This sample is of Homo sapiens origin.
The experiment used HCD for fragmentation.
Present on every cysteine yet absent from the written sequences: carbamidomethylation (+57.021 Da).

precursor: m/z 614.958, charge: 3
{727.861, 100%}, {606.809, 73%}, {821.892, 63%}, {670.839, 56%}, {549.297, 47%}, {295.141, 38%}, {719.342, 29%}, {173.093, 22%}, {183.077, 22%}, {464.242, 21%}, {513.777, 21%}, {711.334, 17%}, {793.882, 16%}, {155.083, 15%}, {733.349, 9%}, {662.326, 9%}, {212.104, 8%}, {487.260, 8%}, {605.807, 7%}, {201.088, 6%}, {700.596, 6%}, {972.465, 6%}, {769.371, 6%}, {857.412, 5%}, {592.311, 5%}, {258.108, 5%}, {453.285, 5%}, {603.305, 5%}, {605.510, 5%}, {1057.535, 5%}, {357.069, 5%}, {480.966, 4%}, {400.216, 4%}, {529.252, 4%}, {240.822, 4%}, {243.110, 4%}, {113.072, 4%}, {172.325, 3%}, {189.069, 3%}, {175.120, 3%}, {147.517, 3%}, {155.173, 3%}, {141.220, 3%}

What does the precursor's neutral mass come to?
Result 1841.852 Da; calc: (m/z − 1.00728) × 3.

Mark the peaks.
175.120 [y1], 400.216 [y6^2+], 464.242 [y7^2+], 513.777 [y8^2+], 549.297 [y9^2+], 606.809 [y10^2+], 670.839 [y11^2+], 727.861 [y12^2+], 529.252 [y13^3+], 821.892 [y14^2+], 857.412 [y15^2+], 201.088 [b2], 258.108 [b3], 662.326 [y11-NH3^2+], 719.342 [y12-NH3^2+], 183.077 [b2-H2O], 173.093 [a2], 189.069 [int. GM], 243.110 [int. NQ]

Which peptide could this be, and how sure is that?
{"Q[+0.9840]AGMNQDAVQNERQPR": "high, 99%"}